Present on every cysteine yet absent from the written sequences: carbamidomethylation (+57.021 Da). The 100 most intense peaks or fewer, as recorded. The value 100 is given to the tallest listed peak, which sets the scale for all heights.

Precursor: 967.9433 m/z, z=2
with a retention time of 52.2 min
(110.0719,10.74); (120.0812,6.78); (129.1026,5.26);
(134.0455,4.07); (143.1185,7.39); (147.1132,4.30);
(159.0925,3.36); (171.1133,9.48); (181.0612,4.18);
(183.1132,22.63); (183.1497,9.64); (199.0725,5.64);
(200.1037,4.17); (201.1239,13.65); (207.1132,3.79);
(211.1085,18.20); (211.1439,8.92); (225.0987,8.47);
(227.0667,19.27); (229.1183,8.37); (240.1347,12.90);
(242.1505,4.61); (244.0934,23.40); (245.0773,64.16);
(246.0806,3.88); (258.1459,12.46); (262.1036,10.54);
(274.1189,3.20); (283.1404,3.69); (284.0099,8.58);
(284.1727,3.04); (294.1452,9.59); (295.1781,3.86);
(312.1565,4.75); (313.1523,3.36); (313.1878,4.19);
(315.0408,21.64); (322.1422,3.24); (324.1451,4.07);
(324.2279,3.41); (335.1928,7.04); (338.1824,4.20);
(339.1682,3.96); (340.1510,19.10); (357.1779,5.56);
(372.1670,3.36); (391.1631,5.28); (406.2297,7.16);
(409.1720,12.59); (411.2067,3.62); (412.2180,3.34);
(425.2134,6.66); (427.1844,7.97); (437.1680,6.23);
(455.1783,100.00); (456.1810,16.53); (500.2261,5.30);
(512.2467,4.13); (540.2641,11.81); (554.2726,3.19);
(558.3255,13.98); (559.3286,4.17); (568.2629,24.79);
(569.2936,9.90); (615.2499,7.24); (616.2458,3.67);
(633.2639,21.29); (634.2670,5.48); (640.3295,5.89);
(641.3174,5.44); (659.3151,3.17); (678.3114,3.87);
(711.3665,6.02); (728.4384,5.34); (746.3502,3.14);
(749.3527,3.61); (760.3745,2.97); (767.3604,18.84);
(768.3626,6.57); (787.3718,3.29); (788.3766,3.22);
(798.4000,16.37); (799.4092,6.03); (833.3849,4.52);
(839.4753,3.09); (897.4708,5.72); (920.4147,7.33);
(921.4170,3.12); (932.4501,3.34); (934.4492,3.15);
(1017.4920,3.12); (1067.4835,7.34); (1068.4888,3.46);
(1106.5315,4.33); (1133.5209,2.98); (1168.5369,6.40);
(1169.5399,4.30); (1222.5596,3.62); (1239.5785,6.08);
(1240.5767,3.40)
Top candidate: [Gln->pyro-Glu]-QVEDLQATFSSIHSFQD
Probability: 99%
Mods: cyclisation to pyroglutamate on the N-terminus
Theoretical neutral mass: 1933.8694 Da
Intensity explained: 62%
Protein match: Perilipin-3 (PLIN3, O60664)
Protein positions: 365-381
Organism: Homo sapiens
Assignments: 134.0455 -> y1, 262.1036 -> y2, 409.1720 -> y3, 633.2639 -> y5, 746.3502 -> y6, 833.3849 -> y7, 920.4147 -> y8, 1067.4835 -> y9, 1168.5369 -> y10, 1239.5785 -> y11, 211.1085 -> b2, 340.1510 -> b3, 455.1783 -> b4, 568.2629 -> b5, 767.3604 -> b7, 244.0934 -> y2-H2O, 245.0773 -> y2-NH3, 391.1631 -> y3-H2O, 615.2499 -> y5-H2O, 322.1422 -> b3-H2O, 437.1680 -> b4-H2O, 678.3114 -> b6-H2O, 749.3527 -> b7-H2O, 183.1132 -> a2, 312.1565 -> a3, 427.1844 -> a4, 200.1037 -> internal QA, 201.1239 -> internal SI, 225.0987 -> internal HS, 229.1183 -> internal VE, 242.1505 -> internal LQ, 313.1878 -> internal LQA, 338.1824 -> internal SIH, 357.1779 -> internal DLQ, 372.1670 -> internal HSF, 425.2134 -> internal SSIH, 500.2261 -> internal HSFQ, 110.0719 -> imm. H, 120.0812 -> imm. F, 246.0806 -> y2-NH3 iso1, 456.1810 -> b4 iso1, 634.2670 -> y5 iso1, 768.3626 -> b7 iso1, 921.4170 -> y8 iso1, 1068.4888 -> y9 iso1, 1169.5399 -> y10 iso1, 1240.5767 -> y11 iso1

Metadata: The biological source of the sample is Homo sapiens. Fragmentation used: HCD.